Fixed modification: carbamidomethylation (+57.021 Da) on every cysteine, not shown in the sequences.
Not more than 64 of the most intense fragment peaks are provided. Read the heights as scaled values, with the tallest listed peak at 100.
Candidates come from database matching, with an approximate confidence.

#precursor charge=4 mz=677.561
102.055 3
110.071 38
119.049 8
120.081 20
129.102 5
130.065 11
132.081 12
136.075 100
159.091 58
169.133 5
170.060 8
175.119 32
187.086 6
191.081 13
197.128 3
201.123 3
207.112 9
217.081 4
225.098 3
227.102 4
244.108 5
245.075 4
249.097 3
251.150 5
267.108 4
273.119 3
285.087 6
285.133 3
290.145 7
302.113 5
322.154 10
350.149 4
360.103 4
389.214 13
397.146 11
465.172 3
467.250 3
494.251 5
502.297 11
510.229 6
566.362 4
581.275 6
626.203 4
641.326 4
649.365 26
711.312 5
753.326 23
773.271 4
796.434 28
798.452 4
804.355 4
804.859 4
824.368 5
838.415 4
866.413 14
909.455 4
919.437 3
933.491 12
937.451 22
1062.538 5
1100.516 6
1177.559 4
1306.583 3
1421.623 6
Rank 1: GWLHSGDIAYWDEDEHFFIVDR
Probability: 0.50
Alternatives: GWLHSGDLAYWDEDEHFFIVDR (0.50)
Mass alone cannot separate the I and L versions.
Fragment ions for the leading candidate: 102.055 -> imm. E, 110.071 -> imm. H, 120.081 -> imm. F, 136.075 -> imm. Y, 159.091 -> imm. W, 175.119 -> y1, 217.081 -> int DE-28, 225.098 -> int HS, 244.108 -> b2, 245.075 -> int DE, 249.097 -> int EH-18, 251.150 -> int LH, 267.108 -> int EH, 273.119 -> y2-17, 285.133 -> int HF, 290.145 -> y2, 302.113 -> int WD, 322.154 -> int YW-28, 350.149 -> int YW, 360.103 -> int DED, 389.214 -> y3, 397.146 -> int HSGD, 467.250 -> y7^2+, 494.251 -> b4, 502.297 -> y4, 581.275 -> b5, 649.365 -> y5, 711.312 -> y11^2+, 753.326 -> b7, 796.434 -> y6, 804.355 -> y12^2+, 804.859 -> y12^2+ M+1, 838.415 -> a8, 866.413 -> b8, 909.455 -> a9, 919.437 -> b9-18, 933.491 -> y7, 937.451 -> b9, 1062.538 -> y8, 1100.516 -> b10, 1177.559 -> y9, 1421.623 -> y11

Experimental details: enzyme=trypsin. Instrument: Q Exactive; fragmentation: HCD.